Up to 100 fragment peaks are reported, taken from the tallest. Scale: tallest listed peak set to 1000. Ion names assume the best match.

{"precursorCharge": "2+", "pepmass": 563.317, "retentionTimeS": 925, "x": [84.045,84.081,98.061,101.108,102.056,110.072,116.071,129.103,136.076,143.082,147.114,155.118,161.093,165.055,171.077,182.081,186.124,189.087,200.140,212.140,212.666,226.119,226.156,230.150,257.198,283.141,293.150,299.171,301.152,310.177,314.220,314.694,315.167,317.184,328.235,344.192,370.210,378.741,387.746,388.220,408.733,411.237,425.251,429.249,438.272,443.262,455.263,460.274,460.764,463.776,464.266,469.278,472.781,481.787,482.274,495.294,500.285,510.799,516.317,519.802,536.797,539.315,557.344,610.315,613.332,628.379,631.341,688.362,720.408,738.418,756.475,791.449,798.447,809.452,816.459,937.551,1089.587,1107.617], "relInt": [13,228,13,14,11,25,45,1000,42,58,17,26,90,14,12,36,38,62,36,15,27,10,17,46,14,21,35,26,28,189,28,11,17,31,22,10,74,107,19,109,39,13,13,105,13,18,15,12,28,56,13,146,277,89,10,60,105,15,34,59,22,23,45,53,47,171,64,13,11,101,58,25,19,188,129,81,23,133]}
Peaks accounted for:
182.081,y1 +Y
310.177,y2 +K
438.272,y3 +K
495.294,y4 +G
610.315,y5 +D
738.418,y6 +K
809.452,y7 +A
937.551,y8 +K
469.278,y8++
519.802,y9++ +T
189.087,b2 +ST
317.184,b3 +K
388.220,b4 +A
516.317,b5 +K
631.341,b6 +D
688.362,b7 +G
816.459,b8 +K
408.733,b8++
472.781,b9++ +K
293.150,y2-NH3
720.408,y6-H2O
791.449,y7-H2O
460.274,y8-H2O++
460.764,y8-NH3++
510.799,y9-H2O++
171.077,b2-H2O
299.171,b3-H2O
370.210,b4-H2O
613.332,b6-H2O
798.447,b8-H2O
463.776,b9-H2O++
464.266,b9-NH3++
161.093,a2
186.124,int GK
200.140,int KA
212.140,int TK-H2O
230.150,int TK
257.198,int KK
301.152,int KDG
314.220,int GKK
315.167,int AKD
328.235,int KAK
429.249,int KDGK
443.262,int KAKD
84.081,Imm-K-NH3
101.108,Imm-K
136.076,Imm-Y
Peptide candidates:
- STKAKDGKKY: 99%
Mods: none; Formula: C49H84N14O16; Calculated monoisotopic mass: 1124.6190 Da; Bond coverage: 9 of 9; Protein's organism: Homo sapiens

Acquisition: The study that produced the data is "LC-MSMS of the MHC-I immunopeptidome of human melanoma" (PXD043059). This sample is of Homo sapiens origin. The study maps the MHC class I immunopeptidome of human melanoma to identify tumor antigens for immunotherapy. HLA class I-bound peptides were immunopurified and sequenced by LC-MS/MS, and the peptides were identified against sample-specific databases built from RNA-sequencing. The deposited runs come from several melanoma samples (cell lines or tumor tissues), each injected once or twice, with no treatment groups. Recorded for this sample: extract: MHC class I immunoprecipitated peptides. The peptides were analyzed without enzymatic digestion. The mass spectrometer was orbitrap.